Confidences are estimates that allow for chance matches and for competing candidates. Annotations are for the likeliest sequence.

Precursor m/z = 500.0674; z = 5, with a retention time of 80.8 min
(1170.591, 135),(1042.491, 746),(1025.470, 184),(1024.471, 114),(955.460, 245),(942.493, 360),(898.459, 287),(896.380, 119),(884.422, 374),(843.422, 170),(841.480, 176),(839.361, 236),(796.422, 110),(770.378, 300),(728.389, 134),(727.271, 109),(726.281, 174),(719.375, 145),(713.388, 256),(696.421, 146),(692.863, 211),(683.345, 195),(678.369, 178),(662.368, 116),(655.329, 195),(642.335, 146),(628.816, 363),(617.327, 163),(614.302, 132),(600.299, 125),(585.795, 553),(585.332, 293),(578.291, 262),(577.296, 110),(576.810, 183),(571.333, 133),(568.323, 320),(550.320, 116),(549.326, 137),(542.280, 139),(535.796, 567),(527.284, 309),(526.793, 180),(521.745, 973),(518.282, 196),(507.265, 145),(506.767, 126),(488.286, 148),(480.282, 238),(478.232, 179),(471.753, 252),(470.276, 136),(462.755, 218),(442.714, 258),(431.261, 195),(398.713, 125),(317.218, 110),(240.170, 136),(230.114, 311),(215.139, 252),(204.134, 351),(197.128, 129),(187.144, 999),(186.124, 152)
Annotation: 204.13 [y2], 317.22 [y3], 431.26 [y4], 568.32 [y5], 683.35 [y6], 770.38 [y7], 884.42 [y8], 442.71 [y8^2], 955.46 [y9], 478.23 [y9^2], 1042.49 [y10], 521.75 [y10^2], 578.29 [y11^2], 628.82 [y12^2], 728.39 [b7], 841.48 [b8], 535.80 [b10^2], 585.33 [b11^2], 186.12 [y2-H2O], 1024.47 [y10-H2O], 1025.47 [y10-NH3], 655.33 [y13-H2O^2], 526.79 [b10-H2O^2], 527.28 [b10-NH3^2], 662.37 [b13-H2O^2], 187.14 [int. IT-CO], 197.13 [int. IT-H2O], 215.14 [int. IT], 230.11 [int. TQ]
ID: KVGGKEEITQVATISANSDHNIGK
Posterior probability: 99%
Chemical formula: C105H178N32O38 | Precursor error: +1.1 ppm | Intensity explained: 59% | Backbone bonds with an ion: 15 of 23 | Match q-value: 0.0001 | Measured neutral mass: 2495.301 Da

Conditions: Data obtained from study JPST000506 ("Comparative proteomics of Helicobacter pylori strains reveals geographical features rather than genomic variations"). The digestion used trypsin.